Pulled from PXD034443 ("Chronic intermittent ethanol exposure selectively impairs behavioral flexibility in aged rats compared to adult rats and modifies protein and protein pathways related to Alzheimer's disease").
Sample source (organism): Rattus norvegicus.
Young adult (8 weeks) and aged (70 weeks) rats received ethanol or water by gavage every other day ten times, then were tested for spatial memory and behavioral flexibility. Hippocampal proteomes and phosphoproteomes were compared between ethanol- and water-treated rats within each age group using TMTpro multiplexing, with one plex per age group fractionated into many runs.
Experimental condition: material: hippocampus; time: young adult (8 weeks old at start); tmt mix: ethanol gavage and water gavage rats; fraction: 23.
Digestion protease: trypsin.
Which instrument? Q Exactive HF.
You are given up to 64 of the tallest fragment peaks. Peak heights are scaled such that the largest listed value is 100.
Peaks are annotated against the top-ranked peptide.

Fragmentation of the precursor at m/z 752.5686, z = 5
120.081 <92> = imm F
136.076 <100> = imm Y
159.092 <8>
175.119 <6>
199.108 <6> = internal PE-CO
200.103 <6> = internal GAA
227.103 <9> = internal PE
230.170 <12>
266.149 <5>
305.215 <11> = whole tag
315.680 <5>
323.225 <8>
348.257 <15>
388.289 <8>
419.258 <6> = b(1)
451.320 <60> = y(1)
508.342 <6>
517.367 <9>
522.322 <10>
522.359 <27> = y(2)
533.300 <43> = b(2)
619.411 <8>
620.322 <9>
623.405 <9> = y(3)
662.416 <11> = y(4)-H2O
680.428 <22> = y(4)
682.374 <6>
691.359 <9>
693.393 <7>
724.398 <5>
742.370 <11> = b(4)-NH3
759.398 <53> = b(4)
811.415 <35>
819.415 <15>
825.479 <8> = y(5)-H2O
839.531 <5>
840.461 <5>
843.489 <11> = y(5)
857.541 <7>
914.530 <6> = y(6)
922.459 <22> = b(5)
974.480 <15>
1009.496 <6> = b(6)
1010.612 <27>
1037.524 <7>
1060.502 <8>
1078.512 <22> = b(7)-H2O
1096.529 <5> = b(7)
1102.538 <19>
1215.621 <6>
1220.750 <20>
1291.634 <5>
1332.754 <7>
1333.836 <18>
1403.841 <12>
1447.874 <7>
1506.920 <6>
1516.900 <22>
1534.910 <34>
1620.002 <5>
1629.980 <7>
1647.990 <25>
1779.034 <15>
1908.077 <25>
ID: (tmtpro)-NNPEYSSFFGVMGASSAMVFSAMGAAYGTAK(tmtpro)
Reliability: 90%
Could also be: none in contention
Modifications: a TMTpro tag on the N-terminus and a TMTpro tag on K31; Theoretical neutral mass: 3757.8076 Da; Mass error: -0.3 ppm; Bonds covered: 12 of 30; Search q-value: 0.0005; Protein match: V-type proton ATPase 16 kDa proteolipid subunit c (Atp6v0c, P63081); Precursor neutral mass: 3757.807 Da; Order not shown by the fragments: P3-E4, F8-A25